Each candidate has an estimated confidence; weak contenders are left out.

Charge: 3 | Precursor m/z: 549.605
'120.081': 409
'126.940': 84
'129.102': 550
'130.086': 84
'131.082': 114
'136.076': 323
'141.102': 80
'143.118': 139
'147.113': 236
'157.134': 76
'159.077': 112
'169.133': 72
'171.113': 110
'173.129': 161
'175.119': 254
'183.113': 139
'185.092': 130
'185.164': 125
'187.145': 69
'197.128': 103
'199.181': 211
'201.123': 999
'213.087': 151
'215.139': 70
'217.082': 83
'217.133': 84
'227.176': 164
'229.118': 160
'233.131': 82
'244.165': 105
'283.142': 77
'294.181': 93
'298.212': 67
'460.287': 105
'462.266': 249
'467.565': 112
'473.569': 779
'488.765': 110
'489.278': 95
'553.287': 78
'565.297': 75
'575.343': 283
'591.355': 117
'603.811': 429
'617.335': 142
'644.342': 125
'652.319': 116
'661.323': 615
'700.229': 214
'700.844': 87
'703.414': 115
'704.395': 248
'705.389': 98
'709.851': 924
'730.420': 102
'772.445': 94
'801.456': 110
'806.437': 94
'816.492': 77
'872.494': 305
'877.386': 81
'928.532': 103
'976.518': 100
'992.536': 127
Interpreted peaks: 175.119 [y1 +R] | 460.287 [y4 +TIA] | 703.414 [y6 +KD] | 816.492 [y7 +L] | 976.518 [y8 +C(cam)] | 488.765 [y8++] | 553.287 [y9++ +E] | 603.811 [y10++ +T] | 661.323 [y11++ +D] | 709.851 [y12++ +P] | 473.569 [y12+++] | 229.118 [b2 +DL] | 652.319 [y11-H2O++] | 700.844 [y12-H2O++] | 201.123 [a2]
Matches:
1. DLPDTEC(cam)LKDTIAR (confidence 99%)
Modified residues: carbamidomethylation on C7; Calculated monoisotopic mass: 1645.7981 Da; Cleavages seen: 9 of 13; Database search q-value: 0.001; Order taken from the database: D1-L2, K9-D10, T11-A13

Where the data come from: Cleaved with trypsin. Fragmented by HCD.